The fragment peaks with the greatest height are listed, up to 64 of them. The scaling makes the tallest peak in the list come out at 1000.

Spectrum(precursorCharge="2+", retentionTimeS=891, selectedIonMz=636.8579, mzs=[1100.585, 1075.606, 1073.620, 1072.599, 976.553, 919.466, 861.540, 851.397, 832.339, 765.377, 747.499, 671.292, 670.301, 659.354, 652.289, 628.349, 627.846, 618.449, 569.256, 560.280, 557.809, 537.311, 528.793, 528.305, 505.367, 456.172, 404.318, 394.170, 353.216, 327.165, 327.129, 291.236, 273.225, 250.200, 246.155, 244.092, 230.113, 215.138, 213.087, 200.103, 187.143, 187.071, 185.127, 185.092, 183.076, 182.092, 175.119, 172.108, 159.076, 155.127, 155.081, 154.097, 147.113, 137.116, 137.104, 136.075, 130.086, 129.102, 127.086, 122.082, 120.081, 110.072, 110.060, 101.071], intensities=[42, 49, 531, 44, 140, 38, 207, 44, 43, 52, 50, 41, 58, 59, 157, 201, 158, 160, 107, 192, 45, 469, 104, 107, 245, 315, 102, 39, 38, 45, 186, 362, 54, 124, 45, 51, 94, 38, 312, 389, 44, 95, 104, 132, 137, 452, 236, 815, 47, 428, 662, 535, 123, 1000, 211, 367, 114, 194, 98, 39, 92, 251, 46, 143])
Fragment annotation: y1 at 155.127, y2 at 291.236, y3 at 404.318, y4 at 505.367, y5 at 618.449, y6 at 747.499, y7 at 861.540, y8 at 976.553, y9 at 1073.620, y9++ at 537.311, b2 at 200.103, y1-H2O at 137.116, y2-H2O at 273.225, y9-H2O++ at 528.305, y9-NH3++ at 528.793, b2-H2O at 182.092, b2-NH3 at 183.076, b4-H2O at 394.170, b8-H2O at 851.397, b10-H2O at 1100.585, a1 at 101.071, a2 at 172.108, prec-H2O++ at 627.846, prec-NH3++ at 628.349, int. PD-CO at 185.092, int. IT-CO at 187.143, int. PD at 213.087, int. IT at 215.138, int. NE at 244.092, int. IK(+8.01) at 250.200, int. PDN at 327.129, int. PDNE at 456.172, int. PDNEI at 569.256, int. PDNEIT at 670.301
Top candidate: QAPDNEITIK(+8.01)K(+8.01) - 0.99
Mods: a heavy SILAC label on K10 and a heavy SILAC label on K11
Chemical formula: C42[13C]12H93N11[15N]4O19
Calculated monoisotopic mass: 1271.7056 Da
Protein match: Cell growth-regulating nucleolar protein (LYAR, Q9NX58)
Location: 321-331

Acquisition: Sample from Homo sapiens. The sample: strain: HEK293T; material: nuclear extract pull-down; extract: mononucleosome pull-down, in-gel digest; bait: H2AK119ub1 mononucleosome and unmodified H2A mononucleosome mixed. The protease here was trypsin. For these measurements the instrument was Q Exactive and fragmentation was done by HCD.